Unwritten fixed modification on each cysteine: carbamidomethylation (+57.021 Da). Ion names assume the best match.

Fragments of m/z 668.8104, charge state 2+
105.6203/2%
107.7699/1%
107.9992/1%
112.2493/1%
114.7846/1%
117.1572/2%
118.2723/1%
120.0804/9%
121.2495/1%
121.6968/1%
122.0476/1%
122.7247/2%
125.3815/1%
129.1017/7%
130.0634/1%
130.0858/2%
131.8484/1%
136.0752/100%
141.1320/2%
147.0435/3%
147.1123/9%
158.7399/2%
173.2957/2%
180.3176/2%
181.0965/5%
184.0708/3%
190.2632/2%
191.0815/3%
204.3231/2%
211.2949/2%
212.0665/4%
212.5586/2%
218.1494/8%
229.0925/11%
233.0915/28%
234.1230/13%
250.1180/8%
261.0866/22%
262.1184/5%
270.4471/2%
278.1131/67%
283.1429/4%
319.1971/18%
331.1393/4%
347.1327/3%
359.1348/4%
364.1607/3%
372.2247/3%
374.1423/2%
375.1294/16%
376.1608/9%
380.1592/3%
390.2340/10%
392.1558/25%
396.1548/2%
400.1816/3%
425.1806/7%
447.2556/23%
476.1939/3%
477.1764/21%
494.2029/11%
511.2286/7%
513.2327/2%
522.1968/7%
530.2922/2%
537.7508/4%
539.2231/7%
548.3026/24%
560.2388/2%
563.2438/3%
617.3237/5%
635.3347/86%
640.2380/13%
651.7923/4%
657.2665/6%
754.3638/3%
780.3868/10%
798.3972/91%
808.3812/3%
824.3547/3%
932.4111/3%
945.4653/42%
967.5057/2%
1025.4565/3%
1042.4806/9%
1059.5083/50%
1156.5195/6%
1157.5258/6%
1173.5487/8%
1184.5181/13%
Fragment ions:
y1 +K: 147.11
y2 +A: 218.15
y3 +T: 319.20
y4 +A: 390.23
y5 +G: 447.26
y6 +T: 548.30
y7 +S: 635.33
y8 +Y: 798.40
y9 +F: 945.47
y10 +N: 1059.51
y11 +N: 1173.55
b2 +YN: 278.11
b3 +N: 392.16
b4 +F: 539.22
y1-H2O: 129.10
y1-NH3: 130.09
y4-H2O: 372.22
y6-H2O: 530.29
y7-H2O: 617.32
y8-H2O: 780.39
y10-NH3: 1042.48
y11-NH3: 1156.52
b2-NH3: 261.09
b3-H2O: 374.14
b3-NH3: 375.13
b4-NH3: 522.20
a2: 250.12
a3: 364.16
a4: 511.23
int NN: 229.09
int NF-CO: 234.12
int NF: 262.12
int NNF: 376.16
int NFY: 425.18
immonium F: 120.08
immonium Y: 136.08
y11-NH3 M+1: 1157.53
Likeliest peptide: YNNFYSTGATAK (99%)
Modified residues: none; Theoretical neutral mass: 1335.6095 Da; Explained intensity: 78%; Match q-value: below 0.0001; Precursor neutral mass: 1335.606 Da

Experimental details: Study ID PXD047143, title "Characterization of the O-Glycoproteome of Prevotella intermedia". Material from Prevotella intermedia ATCC 25611 = DSM 20706 was analysed. Recorded for this sample: strain: ATCC 25611. Proteolytic enzyme: trypsin. Source instrument: Orbitrap Fusion Lumos.